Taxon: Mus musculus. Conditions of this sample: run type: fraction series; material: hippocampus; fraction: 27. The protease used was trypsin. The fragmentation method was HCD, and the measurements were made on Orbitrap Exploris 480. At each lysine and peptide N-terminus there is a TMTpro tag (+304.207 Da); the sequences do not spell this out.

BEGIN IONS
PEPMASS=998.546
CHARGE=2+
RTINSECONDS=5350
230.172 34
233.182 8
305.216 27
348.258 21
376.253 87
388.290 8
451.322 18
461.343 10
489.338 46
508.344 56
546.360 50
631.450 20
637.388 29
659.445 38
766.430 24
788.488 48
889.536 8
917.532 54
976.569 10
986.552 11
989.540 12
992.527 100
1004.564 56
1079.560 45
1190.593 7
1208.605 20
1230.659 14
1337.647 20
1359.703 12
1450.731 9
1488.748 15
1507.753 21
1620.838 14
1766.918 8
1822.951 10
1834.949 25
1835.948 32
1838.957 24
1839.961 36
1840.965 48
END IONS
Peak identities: 305.216 intact tag, 348.258 a1, 376.253 b1, 451.322 y1, 461.343 a2, 489.338 b2, 508.344 y2, 546.360 b3, 631.450 a4, 637.388 y3, 659.445 b4, 766.430 y4, 788.488 b5, 889.536 a6, 917.532 b6, 976.569 a7, 986.552 b7-H2O, 989.540 prec-H2O++, 992.527 y6, 1004.564 b7, 1079.560 y7, 1190.593 y8-H2O, 1208.605 y8, 1230.659 b9, 1337.647 y9, 1359.703 b10, 1450.731 y10, 1488.748 b11, 1507.753 y11, 1620.838 y12
Best hit: ALGLEESPEEEGK (confidence 99%)
Formula: C74[13C]14H144N16[15N]4O31; Matched intensity: 79%; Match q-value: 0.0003; Protein match: Microtubule-associated protein 1A (Map1a, Q9QYR6); Residues: 1600-1612; Protein's organism: Mus musculus